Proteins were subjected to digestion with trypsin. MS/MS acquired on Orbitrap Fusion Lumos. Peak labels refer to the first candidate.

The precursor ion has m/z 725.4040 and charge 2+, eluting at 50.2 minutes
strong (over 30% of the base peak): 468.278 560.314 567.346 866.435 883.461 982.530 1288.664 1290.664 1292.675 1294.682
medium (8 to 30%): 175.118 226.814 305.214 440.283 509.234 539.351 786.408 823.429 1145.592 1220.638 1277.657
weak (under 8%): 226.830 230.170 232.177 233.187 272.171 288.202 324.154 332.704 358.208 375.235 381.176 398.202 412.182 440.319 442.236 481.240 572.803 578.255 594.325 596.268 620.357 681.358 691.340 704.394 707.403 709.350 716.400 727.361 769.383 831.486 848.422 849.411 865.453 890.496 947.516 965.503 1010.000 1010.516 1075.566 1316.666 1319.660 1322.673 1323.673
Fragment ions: {"175.118": "y1", "288.202": "y2", "305.214": "cleaved tag", "324.154": "int. PPE", "358.208": "y3-NH3", "375.235": "y3", "381.176": "int. PPEG", "412.182": "int. PEGQ", "440.283": "a1", "442.236": "y8++", "468.278": "b1", "509.234": "int. PPEGQ", "539.351": "a2", "560.314": "y5", "567.346": "b2", "596.268": "int. PPEGQS", "716.400": "precursor-H2O++", "769.383": "y7-NH3", "786.408": "y7", "865.453": "y8-H2O", "866.435": "y8-NH3", "883.461": "y8", "890.496": "b5", "947.516": "b6", "965.503": "y9-NH3", "982.530": "y9", "1075.566": "b7"}
Ranking:
1. [TMTpro]-YVPPEGQSLR: firm
Modifications: a TMTpro tag on the N-terminus; Calculated mass: 1448.7948 Da; Bond coverage: 8 of 9; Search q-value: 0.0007; Precursor neutral mass: 1448.793 Da; Residues the ladder does not order: P4-E5